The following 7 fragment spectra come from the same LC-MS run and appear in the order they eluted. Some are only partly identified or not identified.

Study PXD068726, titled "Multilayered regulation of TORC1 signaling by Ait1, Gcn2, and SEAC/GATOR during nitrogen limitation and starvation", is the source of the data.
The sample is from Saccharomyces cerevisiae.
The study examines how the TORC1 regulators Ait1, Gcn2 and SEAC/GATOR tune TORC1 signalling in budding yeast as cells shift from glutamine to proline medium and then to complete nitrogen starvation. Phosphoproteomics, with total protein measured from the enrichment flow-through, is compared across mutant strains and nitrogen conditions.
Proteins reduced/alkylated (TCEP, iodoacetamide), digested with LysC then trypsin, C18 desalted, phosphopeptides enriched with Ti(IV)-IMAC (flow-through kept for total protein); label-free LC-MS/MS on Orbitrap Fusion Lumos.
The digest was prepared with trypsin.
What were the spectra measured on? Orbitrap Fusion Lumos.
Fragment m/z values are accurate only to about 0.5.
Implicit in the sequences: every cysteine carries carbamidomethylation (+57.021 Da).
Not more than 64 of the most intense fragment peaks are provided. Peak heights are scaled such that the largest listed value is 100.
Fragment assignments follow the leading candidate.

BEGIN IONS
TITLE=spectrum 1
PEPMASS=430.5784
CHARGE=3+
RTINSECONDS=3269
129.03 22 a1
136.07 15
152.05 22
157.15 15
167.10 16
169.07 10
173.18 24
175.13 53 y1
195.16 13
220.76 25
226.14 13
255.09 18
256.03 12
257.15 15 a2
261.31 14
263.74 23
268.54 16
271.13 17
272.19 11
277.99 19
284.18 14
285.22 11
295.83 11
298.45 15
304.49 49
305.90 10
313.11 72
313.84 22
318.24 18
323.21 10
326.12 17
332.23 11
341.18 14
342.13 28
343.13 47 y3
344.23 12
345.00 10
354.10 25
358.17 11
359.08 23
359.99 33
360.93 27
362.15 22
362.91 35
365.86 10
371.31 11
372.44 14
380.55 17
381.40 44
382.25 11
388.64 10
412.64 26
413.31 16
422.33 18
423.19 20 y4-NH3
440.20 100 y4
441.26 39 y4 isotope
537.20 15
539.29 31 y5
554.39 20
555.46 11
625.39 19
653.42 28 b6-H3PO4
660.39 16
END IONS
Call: RKSS[+79.9663]LVVPPAR
How sure: more likely than not, 65%
Also possible: RKS[+79.9663]SLVVPPAR [less likely, 35%]
From protein: Dual specificity protein kinase YAK1 (YAK1, P14680)
Position in protein: 125-135
Precursor neutral mass: 1288.713 Da

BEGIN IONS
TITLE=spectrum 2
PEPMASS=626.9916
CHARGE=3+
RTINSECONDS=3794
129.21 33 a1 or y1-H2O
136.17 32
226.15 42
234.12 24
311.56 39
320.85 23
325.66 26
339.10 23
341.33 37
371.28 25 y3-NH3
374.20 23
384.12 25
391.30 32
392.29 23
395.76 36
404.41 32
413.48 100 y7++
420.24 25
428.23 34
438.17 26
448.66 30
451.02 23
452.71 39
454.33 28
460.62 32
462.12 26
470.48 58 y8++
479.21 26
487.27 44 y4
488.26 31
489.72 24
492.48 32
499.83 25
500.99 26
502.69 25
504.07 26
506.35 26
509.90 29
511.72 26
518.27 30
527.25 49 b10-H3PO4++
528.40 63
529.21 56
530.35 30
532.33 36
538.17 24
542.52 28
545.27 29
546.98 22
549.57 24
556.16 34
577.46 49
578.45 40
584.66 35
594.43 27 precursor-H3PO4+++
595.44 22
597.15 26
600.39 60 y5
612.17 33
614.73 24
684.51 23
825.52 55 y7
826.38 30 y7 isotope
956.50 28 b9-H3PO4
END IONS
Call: RKSSS[+79.9663]QEGNPQLVQLK
How sure: less likely, 35%
Also possible: RKSS[+79.9663]SQEGNPQLVQLK [less likely, 30%]; RKS[+79.9663]SSQEGNPQLVQLK [less likely, 20%]
From protein: Uncharacterized protein YBR197C (YBR197C, P38306)
Position in protein: 22-37
Precursor neutral mass: 1877.953 Da

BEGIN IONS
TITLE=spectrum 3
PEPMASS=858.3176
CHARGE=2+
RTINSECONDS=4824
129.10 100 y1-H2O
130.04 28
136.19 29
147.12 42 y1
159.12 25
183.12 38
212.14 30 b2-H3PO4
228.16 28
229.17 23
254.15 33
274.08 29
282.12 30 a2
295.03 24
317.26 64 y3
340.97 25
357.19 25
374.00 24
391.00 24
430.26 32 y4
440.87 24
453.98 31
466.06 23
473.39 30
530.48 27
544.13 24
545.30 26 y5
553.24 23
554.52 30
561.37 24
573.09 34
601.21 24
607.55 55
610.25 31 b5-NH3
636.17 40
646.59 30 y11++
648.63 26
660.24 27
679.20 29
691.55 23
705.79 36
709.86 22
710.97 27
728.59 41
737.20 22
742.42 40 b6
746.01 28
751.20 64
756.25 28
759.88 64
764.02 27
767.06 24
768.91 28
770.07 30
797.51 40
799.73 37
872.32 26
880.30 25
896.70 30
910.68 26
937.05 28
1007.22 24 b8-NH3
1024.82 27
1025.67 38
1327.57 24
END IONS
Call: KT[+79.9663]DDSDS[+79.9663]DM[+15.9949]DIGIK
How sure: about even, 55%
Also possible: KTDDS[+79.9663]DS[+79.9663]DM[+15.9949]DIGIK [less likely, 30%]; KT[+79.9663]DDS[+79.9663]DSDM[+15.9949]DIGIK [less likely, 15%]
From protein: Pre-rRNA-processing protein ESF1 (ESF1, Q06344)
Position in protein: 219-232
Precursor neutral mass: 1714.621 Da

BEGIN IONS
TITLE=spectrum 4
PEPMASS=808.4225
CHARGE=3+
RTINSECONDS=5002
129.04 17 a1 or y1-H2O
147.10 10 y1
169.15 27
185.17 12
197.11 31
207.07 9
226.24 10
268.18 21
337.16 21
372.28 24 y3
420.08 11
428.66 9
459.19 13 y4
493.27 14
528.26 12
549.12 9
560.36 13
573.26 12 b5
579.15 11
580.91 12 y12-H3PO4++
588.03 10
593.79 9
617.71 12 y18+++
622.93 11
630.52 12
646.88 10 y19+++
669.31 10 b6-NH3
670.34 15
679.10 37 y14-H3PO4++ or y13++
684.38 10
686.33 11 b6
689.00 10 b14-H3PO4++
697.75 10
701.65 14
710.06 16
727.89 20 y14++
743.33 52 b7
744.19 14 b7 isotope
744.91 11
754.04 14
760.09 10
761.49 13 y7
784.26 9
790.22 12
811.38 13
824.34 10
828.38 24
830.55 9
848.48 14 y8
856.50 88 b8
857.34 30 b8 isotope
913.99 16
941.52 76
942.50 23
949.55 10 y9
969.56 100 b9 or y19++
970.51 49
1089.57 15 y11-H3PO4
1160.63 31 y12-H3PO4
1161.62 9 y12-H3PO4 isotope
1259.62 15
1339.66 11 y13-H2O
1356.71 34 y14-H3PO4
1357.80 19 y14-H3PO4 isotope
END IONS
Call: RNQSSLGLIPVAS[+79.9663]ATSNTSSPKK
How sure: more likely than not, 80%
Also possible: RNQSSLGLIPVASAT[+79.9663]SNTSSPKK [less likely, 15%]
From protein: Vacuolar membrane protein YNL058C (YNL058C, P53947)
Position in protein: 273-295
Precursor neutral mass: 2422.246 Da

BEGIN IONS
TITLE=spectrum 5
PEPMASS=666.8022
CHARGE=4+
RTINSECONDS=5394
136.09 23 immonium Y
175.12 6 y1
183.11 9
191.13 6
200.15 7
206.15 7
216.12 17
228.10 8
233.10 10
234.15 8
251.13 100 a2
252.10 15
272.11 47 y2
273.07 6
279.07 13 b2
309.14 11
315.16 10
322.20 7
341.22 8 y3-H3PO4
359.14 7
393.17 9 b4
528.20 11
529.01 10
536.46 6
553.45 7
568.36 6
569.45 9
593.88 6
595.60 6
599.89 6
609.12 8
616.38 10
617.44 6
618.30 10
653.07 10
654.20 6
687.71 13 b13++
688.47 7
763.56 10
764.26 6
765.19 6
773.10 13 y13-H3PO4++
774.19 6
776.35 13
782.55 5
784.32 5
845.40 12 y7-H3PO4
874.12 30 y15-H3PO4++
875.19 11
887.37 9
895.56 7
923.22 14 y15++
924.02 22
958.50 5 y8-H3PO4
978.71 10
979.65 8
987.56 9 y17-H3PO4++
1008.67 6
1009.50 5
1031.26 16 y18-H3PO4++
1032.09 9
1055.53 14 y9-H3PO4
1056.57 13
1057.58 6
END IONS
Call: DYGGISQVSDHQSHPIGFHYS[+79.9663]PR
How sure: almost certain, 99%
Also possible: -
Explained intensity: 45%
From protein: Nuclear rim protein 1 (NUR1, Q12066)
Position in protein: 376-398
Precursor neutral mass: 2663.180 Da
Residues the ladder does not order: D1-Y2, I5-V8, S9-S13, H14-S21

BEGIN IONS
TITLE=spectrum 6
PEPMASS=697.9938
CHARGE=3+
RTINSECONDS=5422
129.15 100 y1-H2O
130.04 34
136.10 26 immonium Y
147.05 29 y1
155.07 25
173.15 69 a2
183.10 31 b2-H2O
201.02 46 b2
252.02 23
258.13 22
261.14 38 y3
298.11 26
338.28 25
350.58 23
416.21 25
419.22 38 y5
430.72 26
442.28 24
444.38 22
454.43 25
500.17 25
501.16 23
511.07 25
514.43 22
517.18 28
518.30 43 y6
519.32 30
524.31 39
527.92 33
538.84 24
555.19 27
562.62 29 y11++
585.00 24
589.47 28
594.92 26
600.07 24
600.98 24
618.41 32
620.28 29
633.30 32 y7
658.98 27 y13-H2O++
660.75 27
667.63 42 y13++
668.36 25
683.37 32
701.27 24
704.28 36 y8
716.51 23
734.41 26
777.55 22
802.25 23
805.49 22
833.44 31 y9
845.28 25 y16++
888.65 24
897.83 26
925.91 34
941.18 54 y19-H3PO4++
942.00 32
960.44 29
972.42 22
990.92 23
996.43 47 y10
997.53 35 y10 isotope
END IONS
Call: LSSDSTS[+79.9663]PIKYEADVSAGGK
How sure: more likely than not, 65%
Also possible: LSSDS[+79.9663]TSPIKYEADVSAGGK [less likely, 10%]; LSSDST[+79.9663]SPIKYEADVSAGGK [less likely, 10%]; LSS[+79.9663]DSTSPIKYEADVSAGGK [less likely, 5%]
From protein: Nitrogen regulatory protein GLN3 (GLN3, P18494)
Position in protein: 683-702
Precursor neutral mass: 2090.960 Da

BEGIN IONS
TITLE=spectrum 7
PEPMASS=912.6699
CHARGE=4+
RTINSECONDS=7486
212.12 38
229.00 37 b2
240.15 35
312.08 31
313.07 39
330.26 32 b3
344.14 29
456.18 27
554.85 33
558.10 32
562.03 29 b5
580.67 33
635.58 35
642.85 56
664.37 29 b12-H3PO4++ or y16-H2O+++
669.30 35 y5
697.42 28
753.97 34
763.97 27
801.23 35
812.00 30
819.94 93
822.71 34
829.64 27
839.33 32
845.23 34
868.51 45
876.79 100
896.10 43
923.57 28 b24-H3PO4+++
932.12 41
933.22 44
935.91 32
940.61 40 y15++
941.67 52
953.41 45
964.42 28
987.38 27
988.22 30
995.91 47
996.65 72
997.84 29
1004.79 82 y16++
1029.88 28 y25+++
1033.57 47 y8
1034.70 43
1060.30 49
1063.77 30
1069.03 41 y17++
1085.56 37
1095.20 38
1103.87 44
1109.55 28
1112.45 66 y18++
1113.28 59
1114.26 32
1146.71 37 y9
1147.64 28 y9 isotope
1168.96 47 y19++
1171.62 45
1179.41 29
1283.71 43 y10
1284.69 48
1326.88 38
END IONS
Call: NNTMTS[+79.9663]AVS[+79.9663]DMLSQQQLNLQHLHNLQQHTR
How sure: about even, 55%
Also possible: NNTMT[+79.9663]SAVS[+79.9663]DMLSQQQLNLQHLHNLQQHTR [less likely, 15%]; NNTMT[+79.9663]S[+79.9663]AVSDMLSQQQLNLQHLHNLQQHTR [less likely, 10%]; NNTMTS[+79.9663]AVSDMLS[+79.9663]QQQLNLQHLHNLQQHTR [less likely, 5%]; something else [less likely, 15%]
From protein: Phosphatidylinositol 4,5-bisphosphate-binding protein SLM1 (SLM1, P40485)
Position in protein: 4-33
Precursor neutral mass: 3646.650 Da